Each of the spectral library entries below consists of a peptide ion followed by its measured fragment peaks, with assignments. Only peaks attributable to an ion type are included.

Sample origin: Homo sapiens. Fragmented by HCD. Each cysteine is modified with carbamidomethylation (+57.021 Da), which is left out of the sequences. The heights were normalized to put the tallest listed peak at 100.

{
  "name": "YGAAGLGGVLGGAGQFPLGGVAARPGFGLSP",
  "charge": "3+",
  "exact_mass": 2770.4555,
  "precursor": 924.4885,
  "msms": {"201.122": [15, "internal-LS"], "203.102": [48, "y2"], "211.144": [25, "internal-PL"], "213.159": [15, "internal-VL"], "268.164": [30, "internal-PLG"], "292.128": [16, "b3"], "325.186": [32, "internal-PLGG"], "424.255": [19, "internal-PLGGV"], "505.276": [16, "a6"], "533.272": [15, "b6"], "559.283": [17, "y6-H2O"], "640.857": [18, "y14-H2O 2+"], "674.350": [33, "y7"], "698.387": [17, "y15 2+"], "728.377": [21, "b9-H2O"], "746.378": [30, "b9"], "830.454": [25, "y8"], "859.471": [24, "b10"], "901.496": [34, "y9"], "916.482": [15, "b11"], "917.481": [16, "b11 M+1"], "972.526": [93, "y10"], "1044.552": [25, "b13"], "1071.594": [23, "y11"], "1128.609": [52, "y12"], "1185.640": [83, "y13"], "1201.636": [15, "a15"], "1229.631": [32, "b15"], "1280.705": [24, "y14-H2O"], "1298.723": [27, "y14"], "1358.673": [16, "b16-H2O"], "1359.677": [18, "b16-NH3"], "1376.685": [46, "b16"], "1395.773": [100, "y15"]}
}
Posterior probability: 0.99

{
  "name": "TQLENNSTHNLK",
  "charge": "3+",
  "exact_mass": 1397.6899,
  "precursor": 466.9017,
  "msms": {"110.071": [9, "imm H"], "129.102": [32, "y1-H2O"], "130.086": [21, "y1-NH3"], "147.112": [33, "y1"], "212.102": [17, "b2-H2O"], "215.138": [54, "internal-LE-CO"], "225.122": [8, "internal-LE-H2O"], "229.092": [10, "internal-NN"], "230.112": [100, "b2"], "239.113": [9, "internal-TH"], "243.132": [30, "internal-LE"], "252.108": [13, "internal-HN"], "256.151": [8, "y4 2+"], "260.195": [13, "y2"], "343.196": [12, "b3"], "350.190": [7, "y6 2+"], "353.154": [7, "internal-THN"], "357.212": [8, "y3-NH3"], "365.190": [6, "internal-HNL"], "374.238": [41, "y3"], "398.701": [9, "y7-NH3 2+"], "440.186": [10, "internal-NSTH"], "455.720": [14, "y8-NH3 2+"], "464.233": [20, "y8 2+"], "511.297": [35, "y4"], "519.749": [24, "y9-H2O 2+"], "528.753": [12, "y9 2+"], "568.274": [8, "b5-H2O"], "576.786": [13, "y10-NH3 2+"], "585.297": [22, "y10 2+"], "612.343": [38, "y5"], "640.812": [13, "y11-NH3 2+"], "699.374": [41, "y6"], "796.390": [7, "y7-NH3"], "813.419": [20, "y7"], "927.459": [35, "y8"]}
}
Posterior probability: 0.99

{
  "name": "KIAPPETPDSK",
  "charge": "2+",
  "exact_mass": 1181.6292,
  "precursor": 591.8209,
  "msms": {"129.102": [81, "y1-H2O"], "130.086": [12, "y1-NH3"], "141.103": [10, "internal-AP-CO"], "147.113": [17, "y1"], "169.098": [9, "internal-AP"], "195.113": [3, "internal-PP"], "199.108": [4, "internal-TP"], "213.088": [3, "internal-PD"], "214.192": [4, "a2"], "216.135": [5, "y2-H2O"], "224.176": [8, "b2-H2O"], "227.103": [4, "internal-PE"], "234.145": [37, "y2"], "242.187": [8, "b2"], "285.229": [10, "a3"], "295.213": [10, "b3-H2O"], "296.197": [4, "b3-NH3"], "313.224": [19, "b3"], "324.157": [3, "internal-PPE"], "328.151": [6, "internal-PET"], "387.188": [7, "y7 2+"], "425.204": [11, "internal-PPET"], "428.215": [3, "y4-H2O"], "435.714": [20, "y8 2+"], "446.225": [35, "y4"], "540.231": [6, "internal-PETPD"], "547.272": [15, "y5"], "637.284": [23, "internal-PPETPD"], "676.319": [4, "y6"], "755.359": [4, "y7-H2O"], "773.368": [39, "y7"], "852.409": [10, "y8-H2O"], "870.421": [100, "y8"], "923.445": [5, "y9-H2O"], "941.459": [44, "y9"], "949.500": [7, "b9"], "1054.546": [4, "y10"]}
}
Posterior probability: 0.99

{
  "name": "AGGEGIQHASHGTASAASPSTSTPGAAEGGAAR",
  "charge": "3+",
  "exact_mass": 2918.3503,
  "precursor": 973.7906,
  "msms": {"175.119": [4, "y1"], "428.716": [15, "y10 2+"], "431.236": [9, "y5"], "560.278": [4, "y6"], "593.274": [4, "b13-H2O 2+"], "602.276": [8, "b13 2+"], "628.789": [5, "b14-H2O 2+"], "631.313": [6, "y7"], "637.798": [14, "b14 2+"], "665.322": [22, "y15 2+"], "672.307": [16, "b15-H2O 2+"], "681.311": [11, "b15 2+"], "681.813": [13, "b15 2+ M+1"], "702.344": [4, "y8"], "707.826": [27, "b16-H2O 2+"], "716.829": [19, "b16 2+"], "743.338": [7, "b17-H2O 2+"], "750.350": [5, "b8"], "752.348": [32, "b17 2+"], "759.373": [8, "y9"], "786.861": [21, "b18-H2O 2+"], "787.358": [22, "b18-NH3 2+"], "795.863": [36, "b18 2+"], "821.382": [4, "b9"], "844.392": [2, "b19 2+"], "856.425": [100, "y10"], "908.412": [4, "b10"], "929.413": [6, "b21-H2O 2+"], "957.471": [16, "y11"], "967.774": [4, "parent-H2O 3+"], "1023.465": [8, "b23-H2O 2+"], "1044.501": [16, "y12"], "1145.546": [12, "y13"], "1209.547": [4, "y27-NH3 2+"], "1232.585": [10, "y14"], "1274.578": [2, "b14"], "1329.639": [48, "y15"], "1416.671": [17, "y16"], "1503.694": [10, "b17"], "1572.715": [8, "b18-H2O"], "1573.684": [5, "b18-NH3"], "1590.701": [8, "b18"]}
}
Posterior probability: 0.99